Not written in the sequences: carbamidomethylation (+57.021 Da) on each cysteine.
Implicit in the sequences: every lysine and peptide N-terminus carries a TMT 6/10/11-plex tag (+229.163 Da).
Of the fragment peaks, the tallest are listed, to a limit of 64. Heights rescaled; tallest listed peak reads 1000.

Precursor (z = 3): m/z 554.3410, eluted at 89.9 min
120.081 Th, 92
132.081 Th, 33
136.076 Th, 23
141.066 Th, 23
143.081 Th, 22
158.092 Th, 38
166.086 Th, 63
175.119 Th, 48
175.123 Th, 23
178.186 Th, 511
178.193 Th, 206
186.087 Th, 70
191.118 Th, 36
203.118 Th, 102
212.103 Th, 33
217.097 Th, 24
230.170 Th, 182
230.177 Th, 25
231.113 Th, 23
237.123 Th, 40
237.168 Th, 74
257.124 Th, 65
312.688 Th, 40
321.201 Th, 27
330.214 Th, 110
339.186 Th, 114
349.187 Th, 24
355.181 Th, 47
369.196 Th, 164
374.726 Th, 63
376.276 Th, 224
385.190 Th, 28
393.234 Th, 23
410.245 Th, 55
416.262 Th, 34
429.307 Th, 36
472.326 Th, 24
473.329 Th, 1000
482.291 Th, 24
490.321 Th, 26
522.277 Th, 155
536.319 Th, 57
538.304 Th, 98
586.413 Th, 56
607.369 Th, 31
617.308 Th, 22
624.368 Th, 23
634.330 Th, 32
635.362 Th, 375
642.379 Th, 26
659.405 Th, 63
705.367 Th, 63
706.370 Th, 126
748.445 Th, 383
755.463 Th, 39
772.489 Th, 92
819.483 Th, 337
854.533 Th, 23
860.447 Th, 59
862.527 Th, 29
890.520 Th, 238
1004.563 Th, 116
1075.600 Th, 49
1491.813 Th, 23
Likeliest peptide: YEILAANAIPK - 99%
Modifications: only the fixed ones
Formula: C72[13C]8H131N15[15N]2O20
Theoretical neutral mass: 1659.9965 Da
Error: +2.8 ppm
Bonds covered: 10 of 10
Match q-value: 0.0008
Protein: Myosin-11 (MYH11, P35749)
Location: 728-738
Protein's organism: Homo sapiens
Identified fragments: y(1) (376.276) | y(2) (473.329) | y(2)++ (237.168) | y(3) (586.413) | b(1) (393.234) | b(2) (522.277) | b(3) (635.362) | b(4) (748.445) | b(5) (819.483) | b(6) (890.520) | b(7) (1004.563) | b(8) (1075.600) | a(3) (607.369) | a(6) (862.527) | internal-AA (143.081) | internal-AN-CO (158.092) | internal-AN (186.087) | internal-AAN (257.124) | imm Y (136.076) | tag ion (230.170)

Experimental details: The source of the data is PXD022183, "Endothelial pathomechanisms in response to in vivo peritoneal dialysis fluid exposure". organism=Homo sapiens. Proteolytic enzyme: trypsin. MS/MS on Q Exactive, fragmentation by HCD.